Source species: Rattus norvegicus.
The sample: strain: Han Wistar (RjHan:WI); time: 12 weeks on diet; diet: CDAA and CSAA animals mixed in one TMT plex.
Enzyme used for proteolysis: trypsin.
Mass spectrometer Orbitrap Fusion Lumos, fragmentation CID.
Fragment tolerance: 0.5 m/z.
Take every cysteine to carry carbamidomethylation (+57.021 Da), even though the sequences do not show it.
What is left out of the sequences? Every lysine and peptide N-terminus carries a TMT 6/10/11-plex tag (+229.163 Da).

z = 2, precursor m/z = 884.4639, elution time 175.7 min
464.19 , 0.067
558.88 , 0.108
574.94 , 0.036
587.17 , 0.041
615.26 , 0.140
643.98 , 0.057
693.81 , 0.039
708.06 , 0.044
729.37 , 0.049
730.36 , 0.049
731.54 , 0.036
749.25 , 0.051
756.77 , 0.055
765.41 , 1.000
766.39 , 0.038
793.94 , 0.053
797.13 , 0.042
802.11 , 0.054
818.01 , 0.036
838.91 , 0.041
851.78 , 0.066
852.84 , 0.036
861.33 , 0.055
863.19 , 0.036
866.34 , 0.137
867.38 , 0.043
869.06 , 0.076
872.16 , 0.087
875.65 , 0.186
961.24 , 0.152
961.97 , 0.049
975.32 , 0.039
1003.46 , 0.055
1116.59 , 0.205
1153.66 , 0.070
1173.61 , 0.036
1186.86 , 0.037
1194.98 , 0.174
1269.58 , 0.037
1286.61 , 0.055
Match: RNDFQLIGIQDGY
Est. probability: 99%
Modifications: only the fixed ones | Formula: C76[13C]4H123N20[15N]O24 | Theoretical neutral mass: 1766.9154 Da | Precursor error: -1.2 ppm | Explained intensity: 58% | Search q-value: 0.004 | Cleavage: one end was not made by the enzyme | Residues whose order the peaks leave open: R1-D3, F4-L6, Q10-Y13
Marked peaks:
765.41 y7
1153.66 y10
615.26 b3
1003.46 b6
1116.59 b7
558.88 b7++
1173.61 b8
1286.61 b9
464.19 y4-H2O
861.33 y8-NH3
872.16 b5-H2O
1269.58 b9-NH3
875.65 precursor-H2O++
766.39 y7 isotope